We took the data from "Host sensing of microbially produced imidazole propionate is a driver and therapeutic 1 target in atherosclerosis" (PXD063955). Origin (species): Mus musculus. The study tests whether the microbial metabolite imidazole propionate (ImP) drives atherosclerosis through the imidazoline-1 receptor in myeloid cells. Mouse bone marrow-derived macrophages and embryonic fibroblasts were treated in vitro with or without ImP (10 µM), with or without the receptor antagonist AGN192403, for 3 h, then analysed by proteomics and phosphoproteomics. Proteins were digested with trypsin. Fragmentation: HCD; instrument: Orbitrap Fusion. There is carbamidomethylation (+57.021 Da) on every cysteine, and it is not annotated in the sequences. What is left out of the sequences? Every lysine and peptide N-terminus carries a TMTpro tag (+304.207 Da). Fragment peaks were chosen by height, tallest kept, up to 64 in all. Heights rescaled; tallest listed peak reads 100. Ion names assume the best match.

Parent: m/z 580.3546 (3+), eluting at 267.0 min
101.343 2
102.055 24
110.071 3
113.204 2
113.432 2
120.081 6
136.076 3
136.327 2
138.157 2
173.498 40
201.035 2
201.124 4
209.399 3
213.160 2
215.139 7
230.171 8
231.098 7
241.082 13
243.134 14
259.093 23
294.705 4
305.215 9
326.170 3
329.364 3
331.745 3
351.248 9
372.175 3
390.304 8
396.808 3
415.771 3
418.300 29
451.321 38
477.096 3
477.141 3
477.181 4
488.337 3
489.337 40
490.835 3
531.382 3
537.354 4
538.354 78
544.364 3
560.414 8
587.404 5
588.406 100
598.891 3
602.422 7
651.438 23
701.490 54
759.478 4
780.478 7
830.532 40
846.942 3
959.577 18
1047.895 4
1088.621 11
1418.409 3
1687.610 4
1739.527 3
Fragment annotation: [(588.406, "b3"), (538.354, "y2"), (701.490, "b4"), (489.337, "b2"), (830.532, "b5"), (451.321, "y1"), (418.300, "b1"), (102.055, "immonium E"), (651.438, "y3"), (259.093, "int(EE)"), (959.577, "b6"), (243.134, "int(LE)"), (241.082, "int(EE-H2O)"), (1088.621, "b7"), (305.215, "cleaved tag"), (390.304, "a1"), (560.414, "a3"), (780.478, "y4"), (231.098, "int(EE-CO)"), (215.139, "int(LE-CO)"), (201.124, "int(LS)"), (372.175, "int(LEE)"), (213.160, "int(VL)")]
Putative peptide: IAVLEEELSK
Match confidence: confident, 99%
Alternative assignments: none in contention
Elemental formula: C66[13C]14H137N13[15N]4O24
Monoisotopic mass: 1738.0373 Da
Explained intensity: 77%
Cleavages seen: 9 of 9
Protein match: Kinesin-like protein KIF11 (Kif11, Q6P9P6)
Position in protein: 425-434
Order not shown by the fragments: none